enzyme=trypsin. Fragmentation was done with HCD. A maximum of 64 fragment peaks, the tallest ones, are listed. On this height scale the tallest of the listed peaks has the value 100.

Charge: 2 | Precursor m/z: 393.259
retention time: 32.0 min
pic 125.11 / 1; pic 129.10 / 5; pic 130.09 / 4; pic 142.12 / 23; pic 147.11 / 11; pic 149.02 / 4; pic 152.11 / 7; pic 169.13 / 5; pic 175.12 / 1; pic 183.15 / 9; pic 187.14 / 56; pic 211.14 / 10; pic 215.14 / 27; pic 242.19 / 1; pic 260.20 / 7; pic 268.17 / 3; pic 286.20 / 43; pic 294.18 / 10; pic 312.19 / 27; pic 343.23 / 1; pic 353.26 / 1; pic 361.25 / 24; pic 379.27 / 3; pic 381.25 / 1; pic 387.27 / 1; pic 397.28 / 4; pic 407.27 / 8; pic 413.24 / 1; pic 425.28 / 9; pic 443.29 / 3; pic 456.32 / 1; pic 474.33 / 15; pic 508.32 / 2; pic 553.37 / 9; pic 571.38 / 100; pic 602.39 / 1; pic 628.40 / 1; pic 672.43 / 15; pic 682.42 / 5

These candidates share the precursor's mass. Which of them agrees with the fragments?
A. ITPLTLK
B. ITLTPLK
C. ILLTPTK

Option A, ITPLTLK.

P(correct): 99%
Peak assignments: 129.10 = y1-H2O | 130.09 = y1-NH3 | 147.11 = y1 | 183.15 = int. PL-CO | 187.14 = a2 | 211.14 = int. PL | 215.14 = b2 | 242.19 = y2-H2O | 260.20 = y2 | 286.20 = y5^2 | 294.18 = b3-H2O | 312.19 = b3 | 343.23 = y3-H2O | 361.25 = y3 | 397.28 = a4 | 407.27 = b4-H2O | 413.24 = int. TPLT | 425.28 = b4 | 456.32 = y4-H2O | 474.33 = y4 | 508.32 = b5-H2O | 553.37 = y5-H2O | 571.38 = y5 | 672.43 = y6